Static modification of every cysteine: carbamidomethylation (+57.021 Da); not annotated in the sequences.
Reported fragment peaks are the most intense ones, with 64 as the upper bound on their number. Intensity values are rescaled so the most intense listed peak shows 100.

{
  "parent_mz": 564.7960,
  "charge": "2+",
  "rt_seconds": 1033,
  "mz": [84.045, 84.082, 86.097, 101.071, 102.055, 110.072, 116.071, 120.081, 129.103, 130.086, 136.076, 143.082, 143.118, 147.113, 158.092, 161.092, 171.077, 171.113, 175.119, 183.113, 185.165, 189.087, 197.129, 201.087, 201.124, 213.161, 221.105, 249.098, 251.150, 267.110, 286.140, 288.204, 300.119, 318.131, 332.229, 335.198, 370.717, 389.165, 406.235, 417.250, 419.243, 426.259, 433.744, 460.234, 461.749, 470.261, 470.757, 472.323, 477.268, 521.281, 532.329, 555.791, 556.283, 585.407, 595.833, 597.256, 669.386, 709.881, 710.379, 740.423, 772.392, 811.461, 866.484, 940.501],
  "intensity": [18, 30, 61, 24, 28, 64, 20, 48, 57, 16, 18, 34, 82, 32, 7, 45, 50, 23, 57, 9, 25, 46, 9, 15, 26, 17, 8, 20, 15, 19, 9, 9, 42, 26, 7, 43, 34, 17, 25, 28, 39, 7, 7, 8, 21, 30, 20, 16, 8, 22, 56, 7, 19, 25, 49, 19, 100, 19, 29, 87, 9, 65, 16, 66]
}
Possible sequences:
  STEAAHIMLR	confident
Mods: none | Theoretical neutral mass: 1127.5757 Da | Precursor error: +1.5 ppm | Taxon: Homo sapiens | Observed mass: 1127.577 Da | Stretches of unproven order: none
Annotation: imm E-18 (84.045) | imm L/I (86.097) | imm E (102.055) | imm H (110.072) | AA internal (143.082) | y1-17 (158.092) | a2 (161.092) | b2-18 (171.077) | y1 (175.119) | b2 (189.087) | EA internal (201.087) | HI internal (251.150) | y2 (288.204) | b3-18 (300.119) | b3 (318.131) | y5^2 (335.198) | y6^2 (370.717) | b4 (389.165) | y7^2 (406.235) | y3 (419.243) | y8-18^2 (461.749) | y8^2 (470.757) | y9^2 (521.281) | y4 (532.329) | precursor-18^2 (555.791) | precursor-17^2 (556.283) | y5 (669.386) | y6 (740.423) | y7 (811.461) | y8 (940.501)

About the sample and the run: Derived from Homo sapiens. Experimental condition: run type: fraction series; strain: Hep3B; material: cells; health: hepatocellular carcinoma; method: Q Exactive, data-dependent LC-MS/MS; fraction: fraction 3. Acquired with HCD fragmentation.